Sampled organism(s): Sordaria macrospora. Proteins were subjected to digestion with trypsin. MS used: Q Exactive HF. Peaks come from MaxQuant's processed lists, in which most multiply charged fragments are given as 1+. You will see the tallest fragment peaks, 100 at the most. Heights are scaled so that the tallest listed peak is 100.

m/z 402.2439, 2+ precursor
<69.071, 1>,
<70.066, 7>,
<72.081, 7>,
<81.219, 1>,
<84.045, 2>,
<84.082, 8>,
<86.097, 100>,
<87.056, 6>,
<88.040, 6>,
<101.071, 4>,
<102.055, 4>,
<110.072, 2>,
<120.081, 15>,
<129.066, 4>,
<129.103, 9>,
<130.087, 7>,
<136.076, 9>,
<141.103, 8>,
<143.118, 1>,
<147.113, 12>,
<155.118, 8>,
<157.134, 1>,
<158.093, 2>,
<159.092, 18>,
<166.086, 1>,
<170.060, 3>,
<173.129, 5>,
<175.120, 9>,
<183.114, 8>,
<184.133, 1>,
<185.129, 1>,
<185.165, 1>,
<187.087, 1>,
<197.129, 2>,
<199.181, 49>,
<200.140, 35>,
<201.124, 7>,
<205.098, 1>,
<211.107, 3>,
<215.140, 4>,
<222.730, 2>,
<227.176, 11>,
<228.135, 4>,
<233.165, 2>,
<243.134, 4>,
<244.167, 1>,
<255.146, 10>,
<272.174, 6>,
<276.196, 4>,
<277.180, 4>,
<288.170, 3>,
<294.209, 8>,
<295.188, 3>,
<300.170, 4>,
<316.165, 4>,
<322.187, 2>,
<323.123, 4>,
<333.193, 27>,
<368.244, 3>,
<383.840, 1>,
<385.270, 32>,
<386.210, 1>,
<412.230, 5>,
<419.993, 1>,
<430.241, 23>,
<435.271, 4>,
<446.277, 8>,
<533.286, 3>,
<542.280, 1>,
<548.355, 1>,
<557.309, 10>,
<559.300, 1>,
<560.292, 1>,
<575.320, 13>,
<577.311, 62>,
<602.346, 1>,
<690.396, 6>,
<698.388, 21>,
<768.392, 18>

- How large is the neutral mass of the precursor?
  In daltons, 802.473, from (m/z − 1.00728) × 2.

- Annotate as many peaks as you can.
  m/z 175.120: y1 +R
m/z 272.174: y2 +P
m/z 430.241: y4 +GT
m/z 577.311: y5 +F
m/z 690.396: y6 +L
m/z 227.176: b2 +LL
m/z 158.093: y1-NH3
m/z 255.146: y2-NH3
m/z 412.230: y4-H2O
m/z 559.300: y5-H2O
m/z 560.292: y5-NH3
m/z 199.181: a2
m/z 205.098: FG internal
m/z 70.066: imm P
m/z 86.097: imm L/I
m/z 120.081: imm F

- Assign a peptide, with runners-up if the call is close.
  LLFGTPR, 0.99

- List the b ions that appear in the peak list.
  b2.

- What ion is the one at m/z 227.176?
  m/z 227.176 represents b2, namely the first 2 residues (LL), charge 1+.